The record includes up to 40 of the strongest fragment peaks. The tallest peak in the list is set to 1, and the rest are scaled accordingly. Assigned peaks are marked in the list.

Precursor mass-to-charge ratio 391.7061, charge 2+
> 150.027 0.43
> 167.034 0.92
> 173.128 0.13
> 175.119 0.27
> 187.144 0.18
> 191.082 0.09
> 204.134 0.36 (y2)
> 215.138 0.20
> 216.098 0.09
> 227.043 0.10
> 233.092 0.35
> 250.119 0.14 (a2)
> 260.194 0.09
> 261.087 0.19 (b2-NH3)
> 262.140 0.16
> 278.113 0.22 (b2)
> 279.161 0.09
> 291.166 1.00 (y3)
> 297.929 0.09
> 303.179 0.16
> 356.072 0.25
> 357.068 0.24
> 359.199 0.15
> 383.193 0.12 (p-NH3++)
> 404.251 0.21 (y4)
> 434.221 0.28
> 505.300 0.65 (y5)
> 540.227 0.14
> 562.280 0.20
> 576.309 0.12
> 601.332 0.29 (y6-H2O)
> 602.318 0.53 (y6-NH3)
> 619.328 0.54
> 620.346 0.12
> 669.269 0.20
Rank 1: YNTLSGK [0.98]
Modified residues: none
Chemical formula: C34H55N9O12
Calculated monoisotopic mass: 781.3970 Da
Error: +0.8 ppm
Explained intensity: 40%
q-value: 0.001
Source protein: Cysteine--tRNA ligase (cysS, O67163)
Residues: 6-12
Stretches of unproven order: Y1-N2, G6-K7

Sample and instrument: Origin (species): Aquifex aeolicus. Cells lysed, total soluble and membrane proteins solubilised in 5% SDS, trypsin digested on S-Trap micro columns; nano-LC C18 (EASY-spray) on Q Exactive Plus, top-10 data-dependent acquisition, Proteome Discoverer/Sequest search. Experimental condition: strain: VF5; material: cells; medium: SME mineral medium with thiosulfate under H2/CO2; time: late exponential phase; extract: total protein extract (5% SDS), S-Trap digestion. The peptides come from proteins digested with trypsin. Fragmented using HCD.